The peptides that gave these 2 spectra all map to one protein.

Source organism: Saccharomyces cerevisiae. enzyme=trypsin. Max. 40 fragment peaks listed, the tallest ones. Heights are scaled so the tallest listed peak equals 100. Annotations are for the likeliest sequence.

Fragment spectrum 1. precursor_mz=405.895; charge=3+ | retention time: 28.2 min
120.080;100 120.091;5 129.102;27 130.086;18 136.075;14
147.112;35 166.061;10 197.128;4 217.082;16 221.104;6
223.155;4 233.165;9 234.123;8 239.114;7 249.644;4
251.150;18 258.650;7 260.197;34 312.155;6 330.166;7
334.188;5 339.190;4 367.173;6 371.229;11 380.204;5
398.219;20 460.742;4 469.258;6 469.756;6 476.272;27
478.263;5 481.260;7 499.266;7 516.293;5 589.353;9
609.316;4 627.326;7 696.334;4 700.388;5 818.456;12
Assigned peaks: 147.112 = y1 +K, 260.197 = y2 +I, 476.272 = y4 +SE, 589.353 = y5 +L, 818.456 = y7 +TQ, 478.263 = y8²⁺ +H, 398.219 = b3 +FIH, 499.266 = b4 +T, 627.326 = b5 +Q, 129.102 = y1-H2O, 130.086 = y1-NH3, 371.229 = y3-H2O, 700.388 = y6-NH3, 469.258 = y8-H2O²⁺, 469.756 = y8-NH3²⁺, 380.204 = b3-H2O, 481.260 = b4-H2O, 609.316 = b5-H2O, 233.165 = a2, 217.082 = internal-SE, 221.104 = internal-HT-H2O, 223.155 = internal-IH-CO, 239.114 = internal-HT, 251.150 = internal-IH, 312.155 = internal-LSE-H2O, 330.166 = internal-LSE, 367.173 = internal-HTQ, 120.080 = imm. F
Proposed sequence: FIHTQLSEIK
P(correct): 0.99
Not ruled out: none found

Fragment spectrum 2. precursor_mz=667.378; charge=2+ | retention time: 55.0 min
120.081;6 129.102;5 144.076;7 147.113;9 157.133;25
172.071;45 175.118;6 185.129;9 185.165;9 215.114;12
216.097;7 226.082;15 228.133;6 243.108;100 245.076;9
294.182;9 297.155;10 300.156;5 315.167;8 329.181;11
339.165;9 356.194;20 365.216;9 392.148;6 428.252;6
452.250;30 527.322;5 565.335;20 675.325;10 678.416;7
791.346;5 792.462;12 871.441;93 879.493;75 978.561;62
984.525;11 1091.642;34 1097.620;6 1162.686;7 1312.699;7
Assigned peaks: 147.113 = y1 +K, 294.182 = y2 +F, 365.216 = y3 +A, 452.250 = y4 +S, 565.335 = y5 +L, 678.416 = y6 +I, 792.462 = y7 +N, 879.493 = y8 +S, 978.561 = y9 +V, 1091.642 = y10 +L, 1162.686 = y11 +A, 172.071 = b2 +NG, 243.108 = b3 +A, 356.194 = b4 +L, 129.102 = y1-H2O, 226.082 = b3-NH3, 339.165 = b4-NH3, 144.076 = a2, 215.114 = a3, 157.133 = internal-AL-CO, 185.129 = internal-AL, 228.133 = internal-NI, 297.155 = internal-SNI-H2O, 315.167 = internal-SNI, 428.252 = internal-SNIL, 120.081 = imm. F
Proposed sequence: NGALVSNILSAFK
P(correct): 0.99
Not ruled out: none found

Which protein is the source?
Nucleoporin NUP192 (NUP192, P47054).